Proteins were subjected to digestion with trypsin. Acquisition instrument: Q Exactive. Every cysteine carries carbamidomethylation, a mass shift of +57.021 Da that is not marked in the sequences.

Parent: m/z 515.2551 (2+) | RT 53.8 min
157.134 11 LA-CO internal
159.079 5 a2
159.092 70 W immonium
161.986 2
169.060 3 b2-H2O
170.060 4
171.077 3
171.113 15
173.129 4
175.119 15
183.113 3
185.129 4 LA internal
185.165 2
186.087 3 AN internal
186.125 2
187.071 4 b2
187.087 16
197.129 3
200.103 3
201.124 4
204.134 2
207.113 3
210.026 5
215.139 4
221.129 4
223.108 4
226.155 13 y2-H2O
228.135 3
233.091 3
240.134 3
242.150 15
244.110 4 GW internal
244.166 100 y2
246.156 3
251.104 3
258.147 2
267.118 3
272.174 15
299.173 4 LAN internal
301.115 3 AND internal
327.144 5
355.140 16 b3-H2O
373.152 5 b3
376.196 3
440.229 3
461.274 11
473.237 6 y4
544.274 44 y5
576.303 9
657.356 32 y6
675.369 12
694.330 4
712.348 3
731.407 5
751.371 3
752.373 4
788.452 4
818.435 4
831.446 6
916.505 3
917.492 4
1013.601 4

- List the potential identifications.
  1. EGWLANDPK (confidence 99%)

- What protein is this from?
  Uncharacterized protein (THAPSDRAFT_8461, B8C9J8, Thalassiosira pseudonana), residues 196 to 204.

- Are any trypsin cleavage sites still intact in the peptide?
  Missed sites: 0.

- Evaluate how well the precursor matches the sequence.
  Taking 515.2536 as the calculated m/z, the error equals +2.9 ppm.

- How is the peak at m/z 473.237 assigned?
  Peak m/z 473.237 -> y4: the last 4 residues (NDPK), charge 1+.